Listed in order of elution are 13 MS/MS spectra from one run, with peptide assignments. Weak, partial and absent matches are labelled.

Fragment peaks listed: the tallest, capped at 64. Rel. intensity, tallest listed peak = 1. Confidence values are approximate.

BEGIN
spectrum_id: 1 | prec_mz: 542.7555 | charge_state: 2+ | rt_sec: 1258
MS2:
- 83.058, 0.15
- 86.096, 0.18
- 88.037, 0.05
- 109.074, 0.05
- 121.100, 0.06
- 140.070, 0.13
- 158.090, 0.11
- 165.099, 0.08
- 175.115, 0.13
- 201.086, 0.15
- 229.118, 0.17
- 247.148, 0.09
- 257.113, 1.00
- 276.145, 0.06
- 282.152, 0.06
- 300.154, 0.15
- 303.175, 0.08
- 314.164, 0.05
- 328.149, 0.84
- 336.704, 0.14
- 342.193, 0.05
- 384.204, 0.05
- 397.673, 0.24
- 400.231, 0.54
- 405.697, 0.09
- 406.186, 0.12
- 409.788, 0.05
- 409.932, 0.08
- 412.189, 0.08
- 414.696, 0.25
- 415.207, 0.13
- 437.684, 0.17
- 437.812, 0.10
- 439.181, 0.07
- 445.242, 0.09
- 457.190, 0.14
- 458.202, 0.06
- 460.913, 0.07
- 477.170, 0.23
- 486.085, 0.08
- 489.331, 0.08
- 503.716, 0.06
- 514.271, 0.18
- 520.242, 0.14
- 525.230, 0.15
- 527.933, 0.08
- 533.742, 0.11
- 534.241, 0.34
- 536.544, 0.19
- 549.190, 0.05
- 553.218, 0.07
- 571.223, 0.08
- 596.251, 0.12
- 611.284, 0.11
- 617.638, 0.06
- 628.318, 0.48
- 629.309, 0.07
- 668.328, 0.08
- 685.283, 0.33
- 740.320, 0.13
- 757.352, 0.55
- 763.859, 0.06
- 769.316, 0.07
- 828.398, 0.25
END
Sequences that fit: {"[Formyl]-DLAENNPGAR": "probable"}
Elemental formula: C43H69N15O18 | Calculated mass: 1083.4945 Da | Mass error: +1.8 ppm | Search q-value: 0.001 | Order taken from the database: D1-L2, G8-R10
Marked peaks: 86.096 = imm. L/I | 158.090 = y1-NH3+ | 201.086 = internal-AE | 229.118 = a2+ | 257.113 = b2+ | 300.154 = a3+ | 303.175 = y3+ | 328.149 = b3+ | 400.231 = y4+ | 405.697 = y8-H2O++ | 406.186 = y8-NH3++ | 414.696 = y8++ | 439.181 = b4-H2O+ | 457.190 = b4+ | 514.271 = y5+ | 533.742 = precursor-H2O++ | 534.241 = precursor-NH3++ | 553.218 = b5-H2O+ | 611.284 = y6-NH3+ | 628.318 = y6+ | 685.283 = b6+ | 740.320 = y7-NH3+ | 757.352 = y7+ | 828.398 = y8+

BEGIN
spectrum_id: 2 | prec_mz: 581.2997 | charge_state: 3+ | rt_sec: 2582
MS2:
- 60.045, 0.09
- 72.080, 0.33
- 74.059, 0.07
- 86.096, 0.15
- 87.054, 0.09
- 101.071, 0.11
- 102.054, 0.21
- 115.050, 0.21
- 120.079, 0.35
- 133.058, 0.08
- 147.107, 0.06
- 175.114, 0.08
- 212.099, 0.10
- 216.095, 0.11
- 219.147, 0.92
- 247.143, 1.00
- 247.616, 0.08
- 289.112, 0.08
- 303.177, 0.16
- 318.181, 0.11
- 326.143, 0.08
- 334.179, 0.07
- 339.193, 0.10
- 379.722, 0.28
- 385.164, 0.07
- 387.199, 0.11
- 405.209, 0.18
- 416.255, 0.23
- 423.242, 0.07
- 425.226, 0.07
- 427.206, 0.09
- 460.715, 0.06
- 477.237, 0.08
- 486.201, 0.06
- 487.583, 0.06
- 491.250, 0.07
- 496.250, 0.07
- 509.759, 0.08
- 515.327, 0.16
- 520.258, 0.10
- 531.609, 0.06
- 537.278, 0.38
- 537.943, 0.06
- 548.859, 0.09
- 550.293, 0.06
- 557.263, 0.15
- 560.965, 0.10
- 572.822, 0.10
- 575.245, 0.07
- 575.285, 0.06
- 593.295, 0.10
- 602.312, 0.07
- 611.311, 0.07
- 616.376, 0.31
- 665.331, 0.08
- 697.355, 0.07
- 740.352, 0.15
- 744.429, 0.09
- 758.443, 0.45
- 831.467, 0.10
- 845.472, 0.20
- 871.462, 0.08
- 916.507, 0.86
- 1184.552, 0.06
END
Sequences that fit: {"[Carbamyl]-APNNVSVEGSQTVIQR": "probable"}
Elemental formula: C71H120N24O27 | Calculated mass: 1740.8755 Da | Mass error: +1.0 ppm | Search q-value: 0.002 | Order taken from the database: N4-V5, S6-G9, Q15-R16
Marked peaks: 60.045 = imm. S | 72.080 = imm. V | 74.059 = imm. T | 86.096 = imm. L/I | 87.054 = a1+ | 101.071 = imm. Q | 102.054 = imm. E | 115.050 = b1+ | 212.099 = b2+ | 303.177 = y2+ | 326.143 = b3+ | 416.255 = y3+ | 515.327 = y4+ | 550.293 = y10-NH3++ | 575.285 = precursor-H2O+++ | 602.312 = y11++ | 611.311 = internal-PNNVSV | 616.376 = y5+ | 744.429 = y6+ | 831.467 = y7+ | 871.462 = y8-NH3+

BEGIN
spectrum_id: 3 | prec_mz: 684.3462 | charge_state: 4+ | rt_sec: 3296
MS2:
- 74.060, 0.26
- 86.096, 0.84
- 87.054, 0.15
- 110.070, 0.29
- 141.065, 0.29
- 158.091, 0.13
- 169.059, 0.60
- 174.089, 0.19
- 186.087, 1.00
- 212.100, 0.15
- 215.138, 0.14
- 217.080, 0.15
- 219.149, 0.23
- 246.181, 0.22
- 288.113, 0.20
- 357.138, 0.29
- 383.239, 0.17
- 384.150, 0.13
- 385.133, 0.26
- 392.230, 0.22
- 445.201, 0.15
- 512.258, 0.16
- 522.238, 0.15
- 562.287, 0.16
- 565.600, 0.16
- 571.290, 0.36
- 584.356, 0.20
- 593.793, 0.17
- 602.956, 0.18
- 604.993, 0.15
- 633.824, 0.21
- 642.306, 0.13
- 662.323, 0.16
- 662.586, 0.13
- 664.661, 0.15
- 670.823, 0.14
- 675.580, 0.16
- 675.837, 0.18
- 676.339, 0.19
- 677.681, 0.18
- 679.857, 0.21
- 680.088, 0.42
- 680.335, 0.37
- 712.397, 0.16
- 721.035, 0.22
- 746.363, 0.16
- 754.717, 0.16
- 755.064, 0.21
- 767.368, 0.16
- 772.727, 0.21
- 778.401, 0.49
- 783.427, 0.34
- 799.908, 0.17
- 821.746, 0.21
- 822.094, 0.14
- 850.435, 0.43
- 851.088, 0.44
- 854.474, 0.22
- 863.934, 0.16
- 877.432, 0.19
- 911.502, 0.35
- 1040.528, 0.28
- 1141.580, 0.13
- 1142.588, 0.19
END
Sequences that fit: {"ANSEATLGTYKGDATLTEGAAESLHVK": "likely"}
Marked peaks: 74.060 = y1++ | 86.096 = imm. L/I | 87.054 = imm. N | 110.070 = imm. H | 158.091 = a2+ | 169.059 = b2-NH3+ | 186.087 = b2+ | 215.138 = internal-TL | 217.080 = internal-SE | 246.181 = y2+ | 383.239 = y3+ | 384.150 = b4-H2O+ | 385.133 = b4-NH3+ | 512.258 = y10-NH3++ | 562.287 = y11-H2O++ | 571.290 = y11++ | 680.088 = precursor-NH3++++ | 680.335 = precursor-NH3++++ iso1 | 712.397 = y6+ | 721.035 = y21+++ | 754.717 = y22+++ | 778.401 = y23+++ | 783.427 = y7+ | 799.908 = y16++ | 850.435 = y25+++ | 854.474 = y8+ | 911.502 = y9+ | 1040.528 = y10+ | 1141.580 = y11+

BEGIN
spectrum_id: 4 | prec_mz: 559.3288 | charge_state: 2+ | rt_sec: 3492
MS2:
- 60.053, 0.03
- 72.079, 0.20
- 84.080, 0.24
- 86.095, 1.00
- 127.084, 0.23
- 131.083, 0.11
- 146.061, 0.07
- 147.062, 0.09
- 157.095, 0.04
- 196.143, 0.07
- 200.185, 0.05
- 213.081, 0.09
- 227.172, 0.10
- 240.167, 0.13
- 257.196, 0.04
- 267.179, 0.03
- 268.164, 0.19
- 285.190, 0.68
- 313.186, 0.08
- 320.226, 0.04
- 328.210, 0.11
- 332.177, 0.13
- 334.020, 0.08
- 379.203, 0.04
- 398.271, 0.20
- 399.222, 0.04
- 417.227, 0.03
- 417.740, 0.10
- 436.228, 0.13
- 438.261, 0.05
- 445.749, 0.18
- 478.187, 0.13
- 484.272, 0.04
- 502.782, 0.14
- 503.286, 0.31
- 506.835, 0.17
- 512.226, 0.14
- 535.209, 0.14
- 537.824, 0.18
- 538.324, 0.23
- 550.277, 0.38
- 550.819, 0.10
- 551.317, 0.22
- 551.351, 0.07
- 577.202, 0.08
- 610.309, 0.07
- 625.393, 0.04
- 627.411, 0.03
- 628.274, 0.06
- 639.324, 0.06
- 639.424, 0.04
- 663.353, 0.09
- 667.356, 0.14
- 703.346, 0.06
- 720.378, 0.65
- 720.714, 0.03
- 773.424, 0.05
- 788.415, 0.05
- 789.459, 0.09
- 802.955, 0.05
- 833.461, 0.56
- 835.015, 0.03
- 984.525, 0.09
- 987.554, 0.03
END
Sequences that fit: {"IK[Carbamyl]IGINGFGR": "probable"}
Elemental formula: C50H84N16O13 | Calculated mass: 1116.6404 Da | Mass error: +2.4 ppm | Order taken from the database: F8-R10
Marked peaks: 86.095 = imm. L/I | 257.196 = a2+ | 267.179 = b2-H2O+ | 268.164 = b2-NH3+ | 285.190 = b2+ | 332.177 = y6++ | 379.203 = y3+ | 398.271 = b3+ | 417.227 = y8++ | 436.228 = y4+ | 438.261 = b4-NH3+ | 502.782 = y9++ | 550.277 = y5+ | 550.819 = precursor-NH3++ | 551.351 = b5-NH3+ | 663.353 = y6+ | 703.346 = y7-NH3+ | 720.378 = y7+ | 833.461 = y8+ | 987.554 = y9-NH3+

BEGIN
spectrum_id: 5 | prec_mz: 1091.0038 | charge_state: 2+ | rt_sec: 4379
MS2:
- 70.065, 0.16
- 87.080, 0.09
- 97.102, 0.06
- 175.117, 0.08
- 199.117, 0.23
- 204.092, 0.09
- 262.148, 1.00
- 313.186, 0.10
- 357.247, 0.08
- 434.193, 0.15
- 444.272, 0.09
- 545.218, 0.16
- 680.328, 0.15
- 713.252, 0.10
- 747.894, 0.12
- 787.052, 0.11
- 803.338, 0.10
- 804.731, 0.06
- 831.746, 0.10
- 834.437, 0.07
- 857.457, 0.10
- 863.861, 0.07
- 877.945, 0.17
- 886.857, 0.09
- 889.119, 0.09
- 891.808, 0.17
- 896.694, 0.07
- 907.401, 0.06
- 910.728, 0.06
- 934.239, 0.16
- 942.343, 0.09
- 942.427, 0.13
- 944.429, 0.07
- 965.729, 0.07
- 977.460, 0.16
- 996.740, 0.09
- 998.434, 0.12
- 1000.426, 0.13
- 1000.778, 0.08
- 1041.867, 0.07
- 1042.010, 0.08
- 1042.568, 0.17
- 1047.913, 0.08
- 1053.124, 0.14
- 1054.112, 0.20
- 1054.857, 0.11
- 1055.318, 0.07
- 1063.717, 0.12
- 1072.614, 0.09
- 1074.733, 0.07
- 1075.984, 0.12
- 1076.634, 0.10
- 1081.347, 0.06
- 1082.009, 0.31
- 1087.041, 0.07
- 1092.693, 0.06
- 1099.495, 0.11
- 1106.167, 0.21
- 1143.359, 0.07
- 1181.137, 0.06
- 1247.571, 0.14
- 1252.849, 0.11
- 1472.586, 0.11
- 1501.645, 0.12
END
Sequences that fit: {"GILGYTEEDVVSTDFVGDSR, carrying a sodium ion in place of a proton (+21.982 Da) at an undetermined site": "possible"}
Marked peaks: 175.117 = y1+ | 262.148 = y2+ | 434.193 = y4+ | 680.328 = y6+ | 1000.426 = b9+ | 1099.495 = b10+ | 1501.645 = b14+

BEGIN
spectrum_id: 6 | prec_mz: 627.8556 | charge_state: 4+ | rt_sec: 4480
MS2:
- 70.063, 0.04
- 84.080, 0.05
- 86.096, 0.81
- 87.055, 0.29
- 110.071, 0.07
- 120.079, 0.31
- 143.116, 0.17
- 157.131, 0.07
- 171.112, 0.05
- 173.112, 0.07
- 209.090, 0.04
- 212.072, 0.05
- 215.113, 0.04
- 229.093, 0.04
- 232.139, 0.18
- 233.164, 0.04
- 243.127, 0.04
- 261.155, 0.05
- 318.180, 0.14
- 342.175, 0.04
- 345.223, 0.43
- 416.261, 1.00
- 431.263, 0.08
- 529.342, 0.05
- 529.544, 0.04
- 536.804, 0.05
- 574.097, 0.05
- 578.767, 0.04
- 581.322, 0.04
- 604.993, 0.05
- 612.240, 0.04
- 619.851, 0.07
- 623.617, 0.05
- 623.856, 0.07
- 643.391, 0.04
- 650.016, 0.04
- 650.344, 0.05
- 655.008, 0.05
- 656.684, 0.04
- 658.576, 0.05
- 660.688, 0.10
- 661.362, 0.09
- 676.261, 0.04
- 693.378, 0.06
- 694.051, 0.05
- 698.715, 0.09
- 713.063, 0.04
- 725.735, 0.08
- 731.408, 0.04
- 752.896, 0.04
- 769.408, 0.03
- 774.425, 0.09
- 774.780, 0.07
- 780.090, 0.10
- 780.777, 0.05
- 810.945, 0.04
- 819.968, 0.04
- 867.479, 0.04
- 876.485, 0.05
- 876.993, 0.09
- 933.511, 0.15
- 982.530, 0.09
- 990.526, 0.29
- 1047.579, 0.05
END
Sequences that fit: no confident match

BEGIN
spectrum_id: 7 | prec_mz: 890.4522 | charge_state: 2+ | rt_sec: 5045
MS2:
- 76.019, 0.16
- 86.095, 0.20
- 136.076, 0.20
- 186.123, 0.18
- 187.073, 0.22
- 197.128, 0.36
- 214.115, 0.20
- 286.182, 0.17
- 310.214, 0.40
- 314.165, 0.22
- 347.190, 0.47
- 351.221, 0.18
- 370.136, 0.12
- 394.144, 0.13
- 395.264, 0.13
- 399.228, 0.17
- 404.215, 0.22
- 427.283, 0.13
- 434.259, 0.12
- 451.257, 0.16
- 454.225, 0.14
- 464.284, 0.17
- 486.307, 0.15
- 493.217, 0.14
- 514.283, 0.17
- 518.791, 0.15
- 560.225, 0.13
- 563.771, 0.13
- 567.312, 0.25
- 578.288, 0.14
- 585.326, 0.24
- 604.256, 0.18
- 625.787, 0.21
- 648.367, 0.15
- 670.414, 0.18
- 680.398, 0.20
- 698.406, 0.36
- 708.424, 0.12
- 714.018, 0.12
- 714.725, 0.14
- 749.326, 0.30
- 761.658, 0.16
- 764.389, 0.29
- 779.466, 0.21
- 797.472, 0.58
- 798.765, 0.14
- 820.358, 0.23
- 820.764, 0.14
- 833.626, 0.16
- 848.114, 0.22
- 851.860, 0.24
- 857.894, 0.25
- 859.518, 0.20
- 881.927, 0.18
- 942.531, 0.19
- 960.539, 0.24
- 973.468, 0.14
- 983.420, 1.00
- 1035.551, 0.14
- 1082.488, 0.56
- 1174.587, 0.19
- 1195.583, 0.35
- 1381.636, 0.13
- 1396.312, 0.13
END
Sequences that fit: {"LTLADALVYACNQGAEK": "confident"}
Elemental formula: C77H126N20O26S | Calculated mass: 1778.8873 Da | Mass error: +1.4 ppm | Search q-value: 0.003 | Order taken from the database: L1-A4, C11-Q13, A15-K17
Marked peaks: 86.095 = imm. L/I | 136.076 = imm. Y | 197.128 = b2-H2O+ | 310.214 = b3-H2O+ | 347.190 = y3+ | 404.215 = y4+ | 514.283 = b5+ | 567.312 = b6-H2O+ | 585.326 = b6+ | 670.414 = a7+ | 680.398 = b7-H2O+ | 698.406 = b7+ | 749.326 = y7+ | 779.466 = b8-H2O+ | 797.472 = b8+ | 820.358 = y8+ | 881.927 = precursor-NH3++ | 942.531 = b9-H2O+ | 960.539 = b9+ | 983.420 = y9+ | 1082.488 = y10+ | 1195.583 = y11+ | 1381.636 = y13+

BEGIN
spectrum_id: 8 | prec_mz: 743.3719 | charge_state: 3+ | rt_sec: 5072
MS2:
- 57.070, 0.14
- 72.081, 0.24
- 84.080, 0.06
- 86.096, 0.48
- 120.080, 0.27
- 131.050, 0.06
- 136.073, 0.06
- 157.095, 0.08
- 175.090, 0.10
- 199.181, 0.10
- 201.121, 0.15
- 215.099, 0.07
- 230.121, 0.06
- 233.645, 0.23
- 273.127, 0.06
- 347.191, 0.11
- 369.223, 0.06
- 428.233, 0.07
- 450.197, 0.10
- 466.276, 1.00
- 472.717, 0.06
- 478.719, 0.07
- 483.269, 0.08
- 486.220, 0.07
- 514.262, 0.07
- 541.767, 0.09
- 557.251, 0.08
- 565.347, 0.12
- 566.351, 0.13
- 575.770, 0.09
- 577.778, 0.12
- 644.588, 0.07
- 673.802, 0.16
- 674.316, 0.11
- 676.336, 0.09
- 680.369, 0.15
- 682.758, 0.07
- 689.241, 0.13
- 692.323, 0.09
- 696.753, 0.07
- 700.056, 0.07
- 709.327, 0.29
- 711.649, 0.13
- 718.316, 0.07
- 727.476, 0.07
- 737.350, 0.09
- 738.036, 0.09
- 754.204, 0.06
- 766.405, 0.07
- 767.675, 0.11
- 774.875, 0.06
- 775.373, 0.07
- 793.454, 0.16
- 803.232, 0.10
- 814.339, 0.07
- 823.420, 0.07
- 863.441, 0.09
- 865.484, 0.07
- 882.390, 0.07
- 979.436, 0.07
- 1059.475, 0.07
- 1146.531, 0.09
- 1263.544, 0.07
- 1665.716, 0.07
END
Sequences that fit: {"VGEGDVAQCISGFTALDVPPPR": "probable"}
Elemental formula: C97H154N26O32S | Calculated mass: 2227.0943 Da | Mass error: -0.2 ppm | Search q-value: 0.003 | Order taken from the database: V1-G2, E3-V6, A7-S11, G12-F13, T14-A15, P20-R22
Marked peaks: 72.081 = imm. V | 86.096 = imm. L/I | 120.080 = imm. F | 157.095 = b2+ | 201.121 = internal-IS | 233.645 = y4++ | 369.223 = y3+ | 466.276 = y4+ | 483.269 = y9++ | 557.251 = b6+ | 565.347 = y5+ | 680.369 = y6+ | 793.454 = y7+ | 1059.475 = b11+ | 1263.544 = b13+

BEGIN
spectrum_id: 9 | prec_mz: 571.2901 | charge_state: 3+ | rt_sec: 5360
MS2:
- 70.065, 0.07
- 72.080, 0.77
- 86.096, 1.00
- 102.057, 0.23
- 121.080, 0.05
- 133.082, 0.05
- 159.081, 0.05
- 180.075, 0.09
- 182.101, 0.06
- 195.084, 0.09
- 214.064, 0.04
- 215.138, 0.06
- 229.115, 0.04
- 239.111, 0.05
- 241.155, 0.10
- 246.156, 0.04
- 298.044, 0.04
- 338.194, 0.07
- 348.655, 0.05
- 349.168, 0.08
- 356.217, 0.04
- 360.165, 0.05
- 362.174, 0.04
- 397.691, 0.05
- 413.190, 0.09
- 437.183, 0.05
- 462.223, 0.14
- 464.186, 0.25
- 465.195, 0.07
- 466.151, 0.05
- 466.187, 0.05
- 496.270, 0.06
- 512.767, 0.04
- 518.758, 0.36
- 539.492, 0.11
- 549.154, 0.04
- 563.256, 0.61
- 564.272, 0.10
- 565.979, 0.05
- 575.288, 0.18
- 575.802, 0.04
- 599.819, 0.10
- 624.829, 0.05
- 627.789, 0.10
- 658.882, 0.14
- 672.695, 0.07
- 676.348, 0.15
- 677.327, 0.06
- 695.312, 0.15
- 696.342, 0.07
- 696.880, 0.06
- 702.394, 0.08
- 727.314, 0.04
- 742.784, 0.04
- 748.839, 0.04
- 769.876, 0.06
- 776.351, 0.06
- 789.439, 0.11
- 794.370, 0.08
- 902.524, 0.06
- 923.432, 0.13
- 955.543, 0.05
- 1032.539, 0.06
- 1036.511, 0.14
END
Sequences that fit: {"THVPEMVELLVDCAR": "confident"}
Elemental formula: C73H122N20O23S2 | Calculated mass: 1710.8433 Da | Mass error: +3.0 ppm | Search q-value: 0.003 | Order taken from the database: T1-H2, V3-E5, A14-R15
Marked peaks: 70.065 = imm. P | 72.080 = imm. V | 86.096 = imm. L/I | 229.115 = internal-VE | 239.111 = b2+ | 246.156 = y2+ | 349.168 = y3+ | 356.217 = internal-ELL | 397.691 = b7++ | 462.223 = b8++ | 464.186 = y4+ | 518.758 = b9++ | 563.256 = y5+ | 564.272 = b5+ | 624.829 = b11++ | 676.348 = y6+ | 695.312 = b6+ | 789.439 = y7+ | 923.432 = b8+ | 1036.511 = b9+

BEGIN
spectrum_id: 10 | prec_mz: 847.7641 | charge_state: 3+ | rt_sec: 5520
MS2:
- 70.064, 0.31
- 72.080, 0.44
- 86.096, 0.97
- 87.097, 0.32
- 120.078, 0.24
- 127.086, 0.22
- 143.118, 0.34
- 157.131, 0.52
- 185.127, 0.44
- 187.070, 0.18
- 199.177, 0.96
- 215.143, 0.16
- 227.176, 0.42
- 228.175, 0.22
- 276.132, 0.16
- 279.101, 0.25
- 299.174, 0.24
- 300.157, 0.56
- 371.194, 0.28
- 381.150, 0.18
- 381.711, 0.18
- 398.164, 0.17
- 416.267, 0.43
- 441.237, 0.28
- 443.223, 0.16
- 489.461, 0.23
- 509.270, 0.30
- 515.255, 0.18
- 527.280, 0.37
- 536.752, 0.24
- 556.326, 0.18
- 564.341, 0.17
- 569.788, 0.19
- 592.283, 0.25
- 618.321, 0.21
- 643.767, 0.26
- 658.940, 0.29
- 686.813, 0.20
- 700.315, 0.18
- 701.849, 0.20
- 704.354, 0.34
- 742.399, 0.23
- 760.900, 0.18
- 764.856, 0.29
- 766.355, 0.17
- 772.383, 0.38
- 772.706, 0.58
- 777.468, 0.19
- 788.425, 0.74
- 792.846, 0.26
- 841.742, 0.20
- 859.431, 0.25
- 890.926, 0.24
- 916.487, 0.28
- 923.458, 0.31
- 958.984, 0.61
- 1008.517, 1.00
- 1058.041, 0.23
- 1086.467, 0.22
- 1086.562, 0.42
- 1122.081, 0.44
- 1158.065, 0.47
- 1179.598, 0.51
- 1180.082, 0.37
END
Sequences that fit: {"ILPADSEHSAIFQCIQGLSDGALR": "probable"}
Elemental formula: C110H177N31O36S | Calculated mass: 2540.2693 Da | Mass error: +0.5 ppm | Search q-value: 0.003 | Order taken from the database: P3-A10, F12-I15, G17-L18, S19-D20, G21-R24
Marked peaks: 70.064 = imm. P | 86.096 = imm. L/I | 120.078 = imm. F | 199.177 = a2+ | 227.176 = b2+ | 299.174 = internal-IQG | 416.267 = y4+ | 618.321 = y6+ | 704.354 = y13++ | 760.900 = y14++ | 788.425 = y8+ | 916.487 = y9+ | 1158.065 = y22++

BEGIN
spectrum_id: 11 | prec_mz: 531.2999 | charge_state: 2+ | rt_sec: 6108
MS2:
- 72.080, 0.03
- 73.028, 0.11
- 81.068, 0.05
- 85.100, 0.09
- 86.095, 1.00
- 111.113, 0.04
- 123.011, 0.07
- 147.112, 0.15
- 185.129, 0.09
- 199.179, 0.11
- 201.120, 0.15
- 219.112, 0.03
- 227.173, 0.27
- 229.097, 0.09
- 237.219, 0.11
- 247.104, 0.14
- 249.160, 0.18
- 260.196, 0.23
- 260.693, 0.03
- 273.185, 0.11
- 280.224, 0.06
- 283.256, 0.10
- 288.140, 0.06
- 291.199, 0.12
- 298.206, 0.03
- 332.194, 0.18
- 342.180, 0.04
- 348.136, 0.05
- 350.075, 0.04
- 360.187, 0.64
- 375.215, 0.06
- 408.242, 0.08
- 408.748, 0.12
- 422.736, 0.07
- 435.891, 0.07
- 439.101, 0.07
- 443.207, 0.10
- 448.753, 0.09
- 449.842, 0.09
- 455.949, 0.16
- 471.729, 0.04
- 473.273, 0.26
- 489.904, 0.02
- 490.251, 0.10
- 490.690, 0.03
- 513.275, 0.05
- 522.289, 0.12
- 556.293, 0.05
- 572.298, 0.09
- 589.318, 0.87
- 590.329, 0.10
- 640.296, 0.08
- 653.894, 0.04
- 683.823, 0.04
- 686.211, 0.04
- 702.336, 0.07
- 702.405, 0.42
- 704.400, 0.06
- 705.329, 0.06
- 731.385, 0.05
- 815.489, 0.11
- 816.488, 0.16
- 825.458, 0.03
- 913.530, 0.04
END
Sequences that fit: {"[Formyl]-FALLVDDLK": "probable"}
Elemental formula: C50H80N10O15 | Calculated mass: 1060.5805 Da | Mass error: +4.5 ppm | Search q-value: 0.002 | Order taken from the database: F1-A2
Marked peaks: 72.080 = imm. V | 86.095 = imm. L/I | 147.112 = y1+ | 185.129 = internal-AL | 199.179 = internal-LL-CO | 219.112 = a2+ | 227.173 = internal-LL | 229.097 = b2-H2O+ | 247.104 = b2+ | 260.196 = y2+ | 332.194 = a3+ | 342.180 = b3-H2O+ | 360.187 = b3+ | 408.242 = y7++ | 473.273 = b4+ | 490.251 = y4+ | 522.289 = precursor-H2O++ | 572.298 = y5-NH3+ | 589.318 = y5+ | 702.405 = y6+ | 815.489 = y7+

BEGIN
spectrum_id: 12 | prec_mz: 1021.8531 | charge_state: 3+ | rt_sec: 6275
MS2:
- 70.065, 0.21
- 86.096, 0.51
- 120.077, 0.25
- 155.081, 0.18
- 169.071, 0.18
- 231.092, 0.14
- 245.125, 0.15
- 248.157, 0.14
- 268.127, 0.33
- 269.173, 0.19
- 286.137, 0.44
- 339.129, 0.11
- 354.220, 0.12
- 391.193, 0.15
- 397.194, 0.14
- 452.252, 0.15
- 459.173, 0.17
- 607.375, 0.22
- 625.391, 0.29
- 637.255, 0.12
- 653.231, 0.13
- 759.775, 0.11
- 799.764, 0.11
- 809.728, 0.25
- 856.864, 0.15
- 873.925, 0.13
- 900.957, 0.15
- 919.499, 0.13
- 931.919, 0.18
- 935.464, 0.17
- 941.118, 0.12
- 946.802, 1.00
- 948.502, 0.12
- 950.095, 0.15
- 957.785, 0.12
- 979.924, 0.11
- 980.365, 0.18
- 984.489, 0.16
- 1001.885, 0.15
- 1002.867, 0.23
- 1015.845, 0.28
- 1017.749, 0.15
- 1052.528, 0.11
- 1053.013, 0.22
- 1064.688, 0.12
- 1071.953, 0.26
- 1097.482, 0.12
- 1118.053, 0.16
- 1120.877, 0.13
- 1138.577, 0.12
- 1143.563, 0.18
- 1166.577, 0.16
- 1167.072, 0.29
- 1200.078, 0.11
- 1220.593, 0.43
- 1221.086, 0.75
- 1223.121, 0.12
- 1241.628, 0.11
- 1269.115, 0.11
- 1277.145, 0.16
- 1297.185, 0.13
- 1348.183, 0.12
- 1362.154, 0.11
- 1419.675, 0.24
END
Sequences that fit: {"GPITTFIVEPFIPHNEEFYLNIVSER at M+2": "possible"}
Marked peaks: 70.065 = imm. P | 86.096 = imm. L/I | 155.081 = b2+ | 391.193 = y3+ | 452.252 = b5-H2O+ | 873.925 = y14++ | 1052.528 = y17++ | 1166.577 = y19++ | 1167.072 = y19++ iso1 | 1223.121 = y20++

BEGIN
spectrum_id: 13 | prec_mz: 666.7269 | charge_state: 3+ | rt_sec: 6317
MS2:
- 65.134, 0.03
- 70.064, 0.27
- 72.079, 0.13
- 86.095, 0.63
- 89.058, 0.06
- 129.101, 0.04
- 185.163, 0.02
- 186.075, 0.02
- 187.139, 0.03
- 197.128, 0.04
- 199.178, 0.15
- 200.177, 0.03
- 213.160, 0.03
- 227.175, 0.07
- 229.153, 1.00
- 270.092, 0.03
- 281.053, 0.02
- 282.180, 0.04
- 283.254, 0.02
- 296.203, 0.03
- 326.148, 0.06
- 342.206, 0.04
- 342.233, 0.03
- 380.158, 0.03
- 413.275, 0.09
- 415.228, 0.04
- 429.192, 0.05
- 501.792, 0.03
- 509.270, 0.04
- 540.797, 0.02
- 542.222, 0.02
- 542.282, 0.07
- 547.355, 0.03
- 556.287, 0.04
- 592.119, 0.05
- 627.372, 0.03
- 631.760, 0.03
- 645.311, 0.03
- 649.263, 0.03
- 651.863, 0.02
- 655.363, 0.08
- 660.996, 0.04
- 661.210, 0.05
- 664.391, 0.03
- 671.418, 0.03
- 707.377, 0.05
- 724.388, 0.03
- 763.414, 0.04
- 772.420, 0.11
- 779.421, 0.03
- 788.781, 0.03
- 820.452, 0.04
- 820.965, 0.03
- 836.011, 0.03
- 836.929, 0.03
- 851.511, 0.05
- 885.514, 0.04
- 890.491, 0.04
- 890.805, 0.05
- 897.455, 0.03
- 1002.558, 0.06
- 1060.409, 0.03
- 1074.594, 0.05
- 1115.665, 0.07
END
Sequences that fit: {"LIDVDVPVVGGHAGITILPL": "possible"}
Marked peaks: 70.064 = imm. P | 72.079 = imm. V | 86.095 = imm. L/I | 197.128 = internal-VP | 199.178 = a2+ | 227.175 = b2+ | 229.153 = y2+ | 342.206 = b3+ | 342.233 = y3+ | 429.192 = internal-DVDV | 556.287 = b5+ | 627.372 = a6+ | 655.363 = b6+ | 763.414 = b16-H2O++ | 772.420 = b16++ | 885.514 = b18++

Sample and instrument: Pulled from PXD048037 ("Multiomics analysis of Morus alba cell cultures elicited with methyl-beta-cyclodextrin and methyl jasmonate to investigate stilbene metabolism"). The biological source of the sample is Morus alba. Sample conditions: material: suspension culture cells; extract: total protein, phenol extraction, tryptic digest. Digestion enzyme: trypsin. How were the spectra acquired? On 6550 iFunnel Q-TOF LC/MS, using CID.